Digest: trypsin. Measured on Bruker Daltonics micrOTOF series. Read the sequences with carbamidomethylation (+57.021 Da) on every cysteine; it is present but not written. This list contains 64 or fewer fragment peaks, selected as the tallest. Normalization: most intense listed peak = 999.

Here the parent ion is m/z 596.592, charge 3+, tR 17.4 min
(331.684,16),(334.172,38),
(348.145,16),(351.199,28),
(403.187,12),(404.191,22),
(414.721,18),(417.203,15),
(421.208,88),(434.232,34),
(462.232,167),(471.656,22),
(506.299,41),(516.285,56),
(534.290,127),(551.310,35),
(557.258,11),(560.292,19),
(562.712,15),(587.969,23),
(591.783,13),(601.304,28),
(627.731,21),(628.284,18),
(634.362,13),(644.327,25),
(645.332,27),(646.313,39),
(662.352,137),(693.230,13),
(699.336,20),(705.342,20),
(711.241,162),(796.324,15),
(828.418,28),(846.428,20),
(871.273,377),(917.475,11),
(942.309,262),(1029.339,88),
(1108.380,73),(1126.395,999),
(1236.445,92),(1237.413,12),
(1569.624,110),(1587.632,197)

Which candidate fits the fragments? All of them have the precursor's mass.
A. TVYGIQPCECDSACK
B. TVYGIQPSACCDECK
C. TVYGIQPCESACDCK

Option B.

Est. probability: 99%
Peak assignments: 421.21 b(4), 462.23 internal YGIQ, 471.66 y(7)^2+, 506.30 a(5), 516.29 b(5)-H2O, 534.29 b(5), 627.73 y(10)^2+, 645.33 b(6)-NH3, 662.35 b(6), 693.23 y(5)-H2O, 711.24 y(5), 828.42 b(8)-H2O, 846.43 b(8), 871.27 y(6), 917.48 b(9), 942.31 y(7), 1029.34 y(8), 1108.38 y(9)-H2O, 1126.40 y(9), 1236.45 y(10)-H2O, 1237.41 y(10)-NH3, 1569.62 y(13)-H2O, 1587.63 y(13)